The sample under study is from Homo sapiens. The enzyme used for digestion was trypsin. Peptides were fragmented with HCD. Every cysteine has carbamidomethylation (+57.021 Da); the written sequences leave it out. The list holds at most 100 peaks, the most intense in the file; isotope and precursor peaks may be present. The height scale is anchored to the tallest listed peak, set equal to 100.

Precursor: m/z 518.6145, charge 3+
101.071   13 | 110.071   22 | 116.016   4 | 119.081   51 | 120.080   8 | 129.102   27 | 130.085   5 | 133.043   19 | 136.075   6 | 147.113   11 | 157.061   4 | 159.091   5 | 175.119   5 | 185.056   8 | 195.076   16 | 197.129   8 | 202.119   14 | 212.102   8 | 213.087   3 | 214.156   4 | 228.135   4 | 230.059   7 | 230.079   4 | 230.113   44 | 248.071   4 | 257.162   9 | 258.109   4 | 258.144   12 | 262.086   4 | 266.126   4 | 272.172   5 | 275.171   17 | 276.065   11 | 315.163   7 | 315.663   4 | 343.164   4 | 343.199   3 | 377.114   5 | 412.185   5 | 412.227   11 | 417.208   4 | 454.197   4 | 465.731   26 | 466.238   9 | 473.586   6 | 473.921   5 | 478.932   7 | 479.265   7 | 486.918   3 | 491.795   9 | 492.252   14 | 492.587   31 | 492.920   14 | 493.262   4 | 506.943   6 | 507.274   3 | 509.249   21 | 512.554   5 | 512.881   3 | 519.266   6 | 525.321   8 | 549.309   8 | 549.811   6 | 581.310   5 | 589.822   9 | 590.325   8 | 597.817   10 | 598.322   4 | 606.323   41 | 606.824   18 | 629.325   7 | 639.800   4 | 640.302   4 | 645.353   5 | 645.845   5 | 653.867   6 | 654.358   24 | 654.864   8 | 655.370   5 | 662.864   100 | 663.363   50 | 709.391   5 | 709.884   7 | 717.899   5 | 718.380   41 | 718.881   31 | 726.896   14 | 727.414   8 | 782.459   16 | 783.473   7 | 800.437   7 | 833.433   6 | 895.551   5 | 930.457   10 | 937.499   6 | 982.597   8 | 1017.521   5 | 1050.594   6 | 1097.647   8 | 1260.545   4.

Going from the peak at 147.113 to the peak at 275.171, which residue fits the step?
Observed difference: 128.058. Matching residue: glutamine (Q). Residue mass: 128.059.

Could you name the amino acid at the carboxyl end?
Residue: lysine (K).

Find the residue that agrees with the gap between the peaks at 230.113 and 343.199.
Gap of 113.086 observed, consistent with residue mass 113.084 for leucine or isoleucine (L/I).

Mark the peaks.
147.113 y1, 275.171 y2, 412.227 y3, 525.321 y4, 654.358 y5, 782.459 y6, 895.551 y7, 491.795 y8^2, 549.309 y9^2, 606.323 y10^2, 662.864 y11^2, 726.896 y12^2, 230.113 b2, 343.199 b3, 129.102 y1-18, 130.085 y1-17, 257.162 y2-18, 258.144 y2-17, 597.817 y10-17^2, 653.867 y11-18^2, 717.899 y12-18^2, 718.380 y12-17^2, 212.102 b2-18, 213.087 b2-17, 202.119 a2, 228.135 internal LN, 230.079 internal ND, 266.126 internal HQ, 343.164 internal LND, 101.071 immonium Q, 110.071 immonium H, 549.811 y9^2 isotope, 598.322 y10-17^2 isotope, 606.824 y10^2 isotope, 663.363 y11^2 isotope, 718.881 y12-17^2 isotope

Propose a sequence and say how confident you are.
TQLNDSLKEIHQK
Confidence in the match: firm, 99%
Not ruled out: none close

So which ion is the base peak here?
Peak m/z 662.864 -> y11^2: the last 11 residues (LNDSLKEIHQK), charge 2+.